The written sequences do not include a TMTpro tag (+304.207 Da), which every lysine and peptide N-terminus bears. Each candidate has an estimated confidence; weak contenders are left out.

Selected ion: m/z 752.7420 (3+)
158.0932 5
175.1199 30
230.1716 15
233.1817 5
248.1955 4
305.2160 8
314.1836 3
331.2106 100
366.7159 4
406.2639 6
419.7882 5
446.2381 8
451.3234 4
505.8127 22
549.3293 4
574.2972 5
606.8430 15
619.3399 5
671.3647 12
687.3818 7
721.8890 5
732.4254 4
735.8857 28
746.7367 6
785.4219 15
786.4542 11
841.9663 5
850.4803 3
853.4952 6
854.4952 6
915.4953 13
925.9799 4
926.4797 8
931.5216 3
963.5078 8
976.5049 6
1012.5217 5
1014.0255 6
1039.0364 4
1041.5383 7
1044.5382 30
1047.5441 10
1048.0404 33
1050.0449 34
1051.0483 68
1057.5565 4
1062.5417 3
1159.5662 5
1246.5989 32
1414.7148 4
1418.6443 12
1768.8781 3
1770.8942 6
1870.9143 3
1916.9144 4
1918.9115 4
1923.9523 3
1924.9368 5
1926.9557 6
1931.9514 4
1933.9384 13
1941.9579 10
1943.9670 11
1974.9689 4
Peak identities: 175.1199 y1 | 331.2106 y3 | 446.2381 y4 | 574.2972 y5 | 687.3818 y6 | 786.4542 y7 | 915.4953 y8 | 1044.5382 y9 | 1159.5662 y10 | 1246.5989 y11 | 1418.6443 y13 | 925.9799 y14 2+ | 406.2639 b1 | 419.7882 b2 2+ | 505.8127 b4 2+ | 549.3293 b5 2+ | 606.8430 b6 2+ | 671.3647 b7 2+ | 735.8857 b8 2+ | 785.4219 b9 2+ | 841.9663 b10 2+ | 963.5078 b12 2+ | 158.0932 y1-NH3 | 314.1836 y3-NH3 | 746.7367 precursor-H2O 3+ | 305.2160 cleaved tag
Leading candidate: TKGDSDEEVIQDGVR
Estimated probability: 0.99
Mods: only the fixed ones
Calculated mass: 2255.1890 Da
Precursor mass error: +6.7 ppm
Share of listed intensity explained: 55%
Backbone bonds with an ion: 12 of 14
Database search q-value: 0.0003
Observed mass: 2255.204 Da

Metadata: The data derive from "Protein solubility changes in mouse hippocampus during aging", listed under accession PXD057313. Sample organism: Mus musculus. Hippocampal tissue fractions run on short gels, in-gel trypsin digestion, TMT18-plex labelling, pooled, basic pH RP fractionation, nano C18 90 min gradient LC-MS/MS on Orbitrap Exploris 480, data-dependent HCD. The sample: run type: fraction series; material: hippocampus; fraction: 27. Proteolysis was carried out with trypsin. Mass spectrometer Orbitrap Exploris 480, fragmentation HCD.